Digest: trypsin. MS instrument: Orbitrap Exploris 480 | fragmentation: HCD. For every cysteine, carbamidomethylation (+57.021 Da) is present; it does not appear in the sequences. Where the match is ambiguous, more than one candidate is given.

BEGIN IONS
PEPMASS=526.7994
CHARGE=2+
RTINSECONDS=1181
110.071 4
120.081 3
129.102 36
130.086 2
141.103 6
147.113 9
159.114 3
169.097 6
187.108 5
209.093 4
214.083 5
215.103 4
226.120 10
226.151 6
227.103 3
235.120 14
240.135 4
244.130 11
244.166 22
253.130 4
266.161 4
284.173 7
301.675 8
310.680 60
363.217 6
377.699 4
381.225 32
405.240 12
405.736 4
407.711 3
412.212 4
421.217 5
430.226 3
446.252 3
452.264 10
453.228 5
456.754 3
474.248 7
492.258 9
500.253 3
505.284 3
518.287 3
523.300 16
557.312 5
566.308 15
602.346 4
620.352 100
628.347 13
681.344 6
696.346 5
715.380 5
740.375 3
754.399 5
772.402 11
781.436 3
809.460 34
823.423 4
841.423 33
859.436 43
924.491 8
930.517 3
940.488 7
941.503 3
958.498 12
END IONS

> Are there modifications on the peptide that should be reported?
None.

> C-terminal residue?
Lysine, written K.

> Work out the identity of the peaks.
147.113,y1
244.166,y2
809.460,y7
405.240,y7++
924.491,y8
244.130,b2
696.346,b6
129.102,y1-H2O
130.086,y1-NH3
226.120,b2-H2O
227.103,b2-NH3
518.287,prec-NH3++
110.071,imm(H)
120.081,imm(F)

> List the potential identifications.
{"KDPFAHLPK": 0.98}

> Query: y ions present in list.
y1, y2, y7 and y8.

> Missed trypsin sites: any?
1: after K1.